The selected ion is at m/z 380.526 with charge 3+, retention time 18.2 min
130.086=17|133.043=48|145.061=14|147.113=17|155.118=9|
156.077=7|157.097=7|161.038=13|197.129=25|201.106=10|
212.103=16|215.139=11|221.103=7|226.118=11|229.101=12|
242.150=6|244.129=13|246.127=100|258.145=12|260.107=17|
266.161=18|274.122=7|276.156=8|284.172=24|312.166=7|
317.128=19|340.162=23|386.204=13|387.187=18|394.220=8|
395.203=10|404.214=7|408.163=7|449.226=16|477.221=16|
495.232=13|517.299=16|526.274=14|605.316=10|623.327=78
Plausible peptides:
  SGVC(+57.02)IPNQHK	99%
Modifications: carbamidomethylation on C4
Elemental formula: C47H78N16O15S
Calculated monoisotopic mass: 1138.5553 Da
Explained intensity: 48%
Cleavages seen: 6 of 9
Precursor neutral mass: 1138.556 Da
Marked peaks:
130.086=17 y1-NH3|133.043=48 immonium C(cam)|145.061=14 b2|147.113=17 y1|155.118=9 none|
156.077=7 none|157.097=7 none|161.038=13 none|197.129=25 none|201.106=10 none|
212.103=16 none|215.139=11 none|221.103=7 none|226.118=11 b3-H2O|229.101=12 none|
242.150=6 none|244.129=13 b3|246.127=100 none|258.145=12 none|260.107=17 none|
266.161=18 y2-H2O|274.122=7 none|276.156=8 none|284.172=24 y2|312.166=7 y5²⁺|
317.128=19 internal GVC(+57.02)|340.162=23 internal PNQ|386.204=13 none|387.187=18 none|394.220=8 y3-H2O|
395.203=10 y3-NH3|404.214=7 none|408.163=7 none|449.226=16 none|477.221=16 internal PNQH|
495.232=13 none|517.299=16 none|526.274=14 y4|605.316=10 none|623.327=78 y5

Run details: Derived from Equus caballus. Synovial fluid treated with hyaluronidase, low-abundance proteins enriched with ProteoMiner beads, on-bead trypsin digestion with RapiGest; nano-LC C18 2 h gradient, Q Exactive HF positive DDA top12 HCD; Progenesis QI label-free quantification. The sample: material: synovial fluid; health: osteochondrosis; extract: ProteoMiner low-abundance protein enrichment, on-bead tryptic digest. Proteins were subjected to digestion with trypsin.